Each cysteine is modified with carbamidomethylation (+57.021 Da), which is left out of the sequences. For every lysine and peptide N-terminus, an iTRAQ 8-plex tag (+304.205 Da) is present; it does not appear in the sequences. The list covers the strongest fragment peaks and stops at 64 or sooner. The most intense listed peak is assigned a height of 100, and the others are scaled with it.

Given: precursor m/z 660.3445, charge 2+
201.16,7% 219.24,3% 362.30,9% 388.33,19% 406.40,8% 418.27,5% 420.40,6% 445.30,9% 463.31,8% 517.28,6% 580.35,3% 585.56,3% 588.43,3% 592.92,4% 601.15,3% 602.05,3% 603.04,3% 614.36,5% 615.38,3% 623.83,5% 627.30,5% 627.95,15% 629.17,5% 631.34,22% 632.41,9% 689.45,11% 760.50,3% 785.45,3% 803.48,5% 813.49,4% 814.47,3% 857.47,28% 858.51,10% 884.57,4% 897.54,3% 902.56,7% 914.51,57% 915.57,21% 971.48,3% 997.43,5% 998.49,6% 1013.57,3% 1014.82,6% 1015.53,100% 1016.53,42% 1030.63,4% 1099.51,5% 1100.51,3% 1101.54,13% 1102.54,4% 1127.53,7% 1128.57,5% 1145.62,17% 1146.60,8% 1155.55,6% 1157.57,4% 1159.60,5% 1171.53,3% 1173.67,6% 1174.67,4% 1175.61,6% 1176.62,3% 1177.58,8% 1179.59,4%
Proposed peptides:
  TGPENVQDR, very high, 99%
Formula: C47[13C]7H90N17[15N]O20
Calculated monoisotopic mass: 1318.6784 Da
Precursor error: -3.0 ppm
Cleavages seen: 8 of 8
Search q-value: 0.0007
Source protein: E3 SUMO-protein ligase RanBP2 (Ranbp2, A0A8I5YC36)
Observed mass: 1318.674 Da
Annotation: 418.27 [y3] | 517.28 [y4] | 631.34 [y5] | 760.50 [y6] | 857.47 [y7] | 914.51 [y8] | 406.40 [b1] | 463.31 [b2] | 689.45 [b4] | 803.48 [b5] | 902.56 [b6] | 1030.63 [b7] | 1145.62 [b8] | 614.36 [y5-NH3] | 897.54 [y8-NH3] | 445.30 [b2-H2O] | 785.45 [b5-H2O] | 884.57 [b6-H2O] | 1013.57 [b7-NH3] | 1127.53 [b8-H2O] | 632.41 [y5 isotope] | 858.51 [y7 isotope] | 915.57 [y8 isotope] | 1146.60 [b8 isotope]

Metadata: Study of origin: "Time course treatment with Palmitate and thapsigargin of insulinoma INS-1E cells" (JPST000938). Sampled organism(s): Rattus rattus. Conditions of this sample: material: INS-1E insulinoma cells; strain: INS-1E. The proteins were cleaved with trypsin. Fragmentation by CID; spectra measured on LTQ Orbitrap Velos. Expect fragment mass errors of up to 0.5 m/z.